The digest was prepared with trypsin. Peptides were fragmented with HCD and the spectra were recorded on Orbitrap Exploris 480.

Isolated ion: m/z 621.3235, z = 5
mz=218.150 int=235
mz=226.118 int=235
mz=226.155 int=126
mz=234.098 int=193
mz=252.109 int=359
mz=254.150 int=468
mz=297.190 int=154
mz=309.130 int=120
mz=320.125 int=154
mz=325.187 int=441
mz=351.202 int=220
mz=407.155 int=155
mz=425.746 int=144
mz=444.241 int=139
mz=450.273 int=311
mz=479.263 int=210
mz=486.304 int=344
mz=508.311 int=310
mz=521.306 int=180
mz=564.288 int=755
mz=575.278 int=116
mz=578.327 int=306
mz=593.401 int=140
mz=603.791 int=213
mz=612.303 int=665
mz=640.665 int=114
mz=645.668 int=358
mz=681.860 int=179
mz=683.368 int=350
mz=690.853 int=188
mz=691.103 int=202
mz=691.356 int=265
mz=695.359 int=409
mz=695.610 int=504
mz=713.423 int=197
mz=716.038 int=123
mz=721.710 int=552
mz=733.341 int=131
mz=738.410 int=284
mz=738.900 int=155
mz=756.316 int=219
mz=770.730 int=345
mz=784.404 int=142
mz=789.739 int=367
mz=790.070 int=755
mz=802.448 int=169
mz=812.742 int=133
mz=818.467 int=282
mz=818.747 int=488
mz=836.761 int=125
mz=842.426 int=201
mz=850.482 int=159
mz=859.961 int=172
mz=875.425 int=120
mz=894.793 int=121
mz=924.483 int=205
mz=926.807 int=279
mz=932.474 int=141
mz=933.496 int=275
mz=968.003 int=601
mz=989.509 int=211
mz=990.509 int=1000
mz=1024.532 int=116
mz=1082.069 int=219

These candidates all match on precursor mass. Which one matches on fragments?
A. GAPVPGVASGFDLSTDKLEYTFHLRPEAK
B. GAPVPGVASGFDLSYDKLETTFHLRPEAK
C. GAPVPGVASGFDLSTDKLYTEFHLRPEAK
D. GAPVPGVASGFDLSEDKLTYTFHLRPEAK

Final answer: D, GAPVPGVASGFDLSEDKLTYTFHLRPEAK. b and y ions matched: 21 for A, 21 for B, 21 for C and 25 for D.

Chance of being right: 0.99
Annotation: 218.150 y(2) | 444.241 y(4) | 713.423 y(6) | 850.482 y(7) | 425.746 y(7)^2+ | 681.860 y(11)^2+ | 738.410 y(12)^2+ | 802.448 y(13)^2+ | 859.961 y(14)^2+ | 924.483 y(15)^2+ | 968.003 y(16)^2+ | 645.668 y(16)^3+ | 1024.532 y(17)^2+ | 683.368 y(17)^3+ | 1082.069 y(18)^2+ | 721.710 y(18)^3+ | 770.730 y(19)^3+ | 789.739 y(20)^3+ | 818.747 y(21)^3+ | 842.426 y(22)^3+ | 926.807 y(25)^3+ | 226.118 b(3) | 325.187 b(4) | 479.263 b(6) | 578.327 b(7) | 297.190 a(4) | 254.150 internal VPG | 320.125 internal GFD | 351.202 internal PVPG | 407.155 internal SGFD | 450.273 internal PVPGV | 521.306 internal PVPGVA | 790.070 y(20)^3+ isotope